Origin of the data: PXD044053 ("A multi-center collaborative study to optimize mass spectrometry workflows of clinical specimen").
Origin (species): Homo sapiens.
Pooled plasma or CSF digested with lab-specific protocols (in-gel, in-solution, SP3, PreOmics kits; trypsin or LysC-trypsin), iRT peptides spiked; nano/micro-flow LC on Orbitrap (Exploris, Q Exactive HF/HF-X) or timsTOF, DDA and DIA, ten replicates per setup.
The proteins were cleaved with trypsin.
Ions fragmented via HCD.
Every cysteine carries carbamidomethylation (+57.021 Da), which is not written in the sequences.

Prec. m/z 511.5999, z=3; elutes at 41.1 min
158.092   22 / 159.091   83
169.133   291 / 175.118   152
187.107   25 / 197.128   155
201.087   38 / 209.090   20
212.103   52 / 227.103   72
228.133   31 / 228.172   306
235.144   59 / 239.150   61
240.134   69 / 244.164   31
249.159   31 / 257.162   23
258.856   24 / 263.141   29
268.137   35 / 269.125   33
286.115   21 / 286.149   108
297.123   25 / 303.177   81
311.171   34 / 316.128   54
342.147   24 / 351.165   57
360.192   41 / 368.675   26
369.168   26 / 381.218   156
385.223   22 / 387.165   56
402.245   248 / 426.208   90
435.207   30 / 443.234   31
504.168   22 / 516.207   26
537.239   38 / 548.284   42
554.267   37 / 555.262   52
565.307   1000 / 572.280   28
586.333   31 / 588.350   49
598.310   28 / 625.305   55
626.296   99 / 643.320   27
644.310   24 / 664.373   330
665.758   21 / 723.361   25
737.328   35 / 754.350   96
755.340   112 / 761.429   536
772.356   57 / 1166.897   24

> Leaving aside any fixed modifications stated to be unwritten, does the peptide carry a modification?
No reportable modification.

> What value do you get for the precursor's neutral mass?
Computed: 1531.778 Da. Method: (m/z − 1.00728) × 3.

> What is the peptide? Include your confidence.
QKWEAEPVYVQR (very strong)

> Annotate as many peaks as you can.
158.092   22 y1-NH3 / 159.091   83 Imm-W
169.133   291 PV-CO internal / 175.118   152 y1
187.107   25 ? / 197.128   155 PV internal
201.087   38 EA internal / 209.090   20 EP-H2O internal
212.103   52 ? / 227.103   72 EP internal
228.133   31 VQ internal / 228.172   306 ?
235.144   59 VY-CO internal / 239.150   61 b2-H2O
240.134   69 b2-NH3 / 244.164   31 ?
249.159   31 ? / 257.162   23 b2
258.856   24 ? / 263.141   29 VY internal
268.137   35 ? / 269.125   33 ?
286.115   21 ? / 286.149   108 y2-NH3
297.123   25 ? / 303.177   81 y2
311.171   34 ? / 316.128   54 WE internal
342.147   24 ? / 351.165   57 ?
360.192   41 PVY internal / 368.675   26 ?
369.168   26 ? / 381.218   156 y6 2+
385.223   22 y3-NH3 / 387.165   56 WEA internal
402.245   248 y3 / 426.208   90 b3-NH3
435.207   30 b7 2+ / 443.234   31 b3
504.168   22 ? / 516.207   26 WEAE internal
537.239   38 ? / 548.284   42 y4-NH3
554.267   37 b4-H2O / 555.262   52 b4-NH3
565.307   1000 y4 / 572.280   28 b4
586.333   31 ? / 588.350   49 ?
598.310   28 ? / 625.305   55 b5-H2O
626.296   99 b5-NH3 / 643.320   27 b5
644.310   24 ? / 664.373   330 y5
665.758   21 ? / 723.361   25 ?
737.328   35 ? / 754.350   96 b6-H2O
755.340   112 b6-NH3 / 761.429   536 y6
772.356   57 b6 / 1166.897   24 ?

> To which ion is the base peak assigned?
Peak at m/z 565.307, assigned y4: the last 4 residues (YVQR), charge 1+.

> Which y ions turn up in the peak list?
y1, y2, y3, y4, y5 and y6.

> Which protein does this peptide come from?
Zinc-alpha-2-glycoprotein (AZGP1, P25311), residues 166 to 177.

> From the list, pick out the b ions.
b2, b3, b4, b5, b6 and b7.